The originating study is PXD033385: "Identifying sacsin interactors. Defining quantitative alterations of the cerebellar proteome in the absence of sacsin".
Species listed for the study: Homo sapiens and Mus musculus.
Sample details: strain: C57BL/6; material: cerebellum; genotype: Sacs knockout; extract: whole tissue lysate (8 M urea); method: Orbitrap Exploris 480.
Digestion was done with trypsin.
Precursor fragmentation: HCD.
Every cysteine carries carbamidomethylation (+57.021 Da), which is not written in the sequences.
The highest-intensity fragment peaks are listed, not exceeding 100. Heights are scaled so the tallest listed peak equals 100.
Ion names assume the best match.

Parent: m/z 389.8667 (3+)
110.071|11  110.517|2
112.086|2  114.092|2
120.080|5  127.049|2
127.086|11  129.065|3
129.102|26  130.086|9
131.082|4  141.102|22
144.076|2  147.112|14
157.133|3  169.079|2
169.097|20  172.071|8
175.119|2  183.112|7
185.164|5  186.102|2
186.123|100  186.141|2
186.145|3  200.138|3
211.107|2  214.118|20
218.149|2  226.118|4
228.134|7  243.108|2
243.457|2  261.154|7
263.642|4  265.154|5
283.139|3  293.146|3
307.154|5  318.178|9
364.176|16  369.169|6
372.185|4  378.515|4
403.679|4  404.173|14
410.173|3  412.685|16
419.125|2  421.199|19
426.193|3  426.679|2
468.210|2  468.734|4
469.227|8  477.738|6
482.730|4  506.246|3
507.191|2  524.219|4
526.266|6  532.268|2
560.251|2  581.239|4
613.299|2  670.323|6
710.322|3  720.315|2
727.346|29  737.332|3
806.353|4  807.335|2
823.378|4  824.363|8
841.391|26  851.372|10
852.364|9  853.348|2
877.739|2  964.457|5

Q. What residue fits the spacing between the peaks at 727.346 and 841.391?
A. A residue mass of 114.043, that of asparagine (N), matches the observed gap of 114.045.

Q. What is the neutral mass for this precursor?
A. 1166.578 Da; that is (m/z − 1.00728) times 3.

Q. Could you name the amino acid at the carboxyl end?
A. Residue: lysine (K).

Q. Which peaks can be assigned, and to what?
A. 110.071 imm(H) | 129.065 int AG | 129.102 y1-H2O | 130.086 y1-NH3 | 131.082 y2^2+ | 144.076 int NG-CO | 147.112 y1 | 172.071 int NG | 186.123 a2 | 200.138 int IN-CO | 214.118 b2 | 228.134 int IN | 243.108 int AGN | 261.154 y2 | 263.642 y5^2+ | 307.154 y6^2+ | 318.178 y3 | 364.176 y8^2+ | 372.185 y4-NH3 | 412.685 y9-NH3^2+ | 421.199 y9^2+ | 468.734 y10-H2O^2+ | 469.227 y10-NH3^2+ | 477.738 y10^2+ | 526.266 y5 | 613.299 y6 | 670.323 y7 | 710.322 y8-NH3 | 727.346 y8 | 823.378 y9-H2O | 824.363 y9-NH3 | 841.391 y9

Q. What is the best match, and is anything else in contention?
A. {"NVINGGSHAGNK": "99%"}

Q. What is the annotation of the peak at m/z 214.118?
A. m/z 214.118 = b2; the first 2 residues (NV), charge 1+.

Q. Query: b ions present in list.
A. b2.

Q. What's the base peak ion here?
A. m/z: 186.123 | Ion: a2 | Description: the first 2 residues (NV), charge 1+, minus CO

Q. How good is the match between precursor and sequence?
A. The calculated m/z equals 389.8670; accordingly, the error equals -0.8 ppm.